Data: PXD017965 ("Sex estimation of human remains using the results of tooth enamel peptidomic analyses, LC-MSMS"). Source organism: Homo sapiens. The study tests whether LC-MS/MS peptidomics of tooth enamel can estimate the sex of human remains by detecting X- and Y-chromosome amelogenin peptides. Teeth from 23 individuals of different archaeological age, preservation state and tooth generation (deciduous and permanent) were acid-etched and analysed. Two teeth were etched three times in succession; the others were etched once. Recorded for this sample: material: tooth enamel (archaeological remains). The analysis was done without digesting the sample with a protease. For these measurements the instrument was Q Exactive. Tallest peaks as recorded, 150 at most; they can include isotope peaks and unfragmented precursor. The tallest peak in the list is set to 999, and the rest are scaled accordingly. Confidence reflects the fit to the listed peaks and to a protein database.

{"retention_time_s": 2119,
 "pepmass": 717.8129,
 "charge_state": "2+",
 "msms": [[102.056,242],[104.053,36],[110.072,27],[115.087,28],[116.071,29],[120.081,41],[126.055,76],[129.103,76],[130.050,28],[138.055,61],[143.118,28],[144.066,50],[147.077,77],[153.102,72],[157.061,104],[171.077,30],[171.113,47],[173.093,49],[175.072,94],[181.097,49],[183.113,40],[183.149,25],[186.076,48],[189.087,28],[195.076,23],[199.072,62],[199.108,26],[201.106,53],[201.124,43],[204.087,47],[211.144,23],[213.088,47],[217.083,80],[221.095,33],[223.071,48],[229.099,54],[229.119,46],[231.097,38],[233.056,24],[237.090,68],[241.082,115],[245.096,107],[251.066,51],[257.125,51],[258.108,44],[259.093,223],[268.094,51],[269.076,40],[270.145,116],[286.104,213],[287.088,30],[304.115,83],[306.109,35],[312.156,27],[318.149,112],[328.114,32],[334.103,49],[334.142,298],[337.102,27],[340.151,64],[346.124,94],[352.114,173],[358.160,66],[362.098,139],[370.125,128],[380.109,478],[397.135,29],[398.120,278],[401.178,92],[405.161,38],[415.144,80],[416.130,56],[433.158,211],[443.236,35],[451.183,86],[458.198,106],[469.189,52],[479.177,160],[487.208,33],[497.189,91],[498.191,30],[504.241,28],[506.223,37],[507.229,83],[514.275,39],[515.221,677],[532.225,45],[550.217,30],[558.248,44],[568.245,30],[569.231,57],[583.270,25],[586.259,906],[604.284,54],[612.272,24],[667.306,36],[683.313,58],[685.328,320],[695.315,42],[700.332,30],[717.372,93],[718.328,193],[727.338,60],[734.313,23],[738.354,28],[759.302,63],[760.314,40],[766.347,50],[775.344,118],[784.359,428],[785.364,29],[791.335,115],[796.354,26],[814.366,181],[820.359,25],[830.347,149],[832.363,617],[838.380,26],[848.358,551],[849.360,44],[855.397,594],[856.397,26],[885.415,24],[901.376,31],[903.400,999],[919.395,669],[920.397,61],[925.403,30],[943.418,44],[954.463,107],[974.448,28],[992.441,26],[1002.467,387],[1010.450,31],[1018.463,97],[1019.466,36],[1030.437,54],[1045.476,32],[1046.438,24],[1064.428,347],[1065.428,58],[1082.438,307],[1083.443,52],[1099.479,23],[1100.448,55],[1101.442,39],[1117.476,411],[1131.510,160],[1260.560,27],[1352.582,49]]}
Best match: SSEEVAGGREDPMA - 0.99
Modified residues: none
Formula: C56H91N17O25S
Monoisotopic mass: 1433.6093 Da
Mass error: +1.4 ppm
Explained intensity: 29%
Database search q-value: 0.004
Protein match: Ameloblastin (AMBN, Q9NP70)
Position in protein: 261-274
Taxon: Homo sapiens
Order taken from the database: G8-D11, M13-A14
Matched peaks: [(102.056, "imm(E)"), (104.053, "imm(M)"), (147.077, "a2"), (157.061, "b2-H2O"), (175.072, "b2"), (221.095, "y2"), (286.104, "b3-H2O"), (304.115, "b3"), (318.149, "y3"), (328.114, "internal-SEE-H2O"), (340.151, "internal-EEV-H2O"), (346.124, "internal-SEE"), (358.160, "internal-EEV"), (401.178, "internal-RED"), (405.161, "a4"), (415.144, "b4-H2O"), (433.158, "b4"), (458.198, "internal-GRED"), (532.225, "b5"), (775.344, "y7"), (832.363, "y8"), (855.397, "b9-H2O"), (856.397, "b9-H2O 13C"), (903.400, "y9"), (1100.448, "b11-NH3"), (1117.476, "b11"), (1131.510, "y11"), (1260.560, "y12")]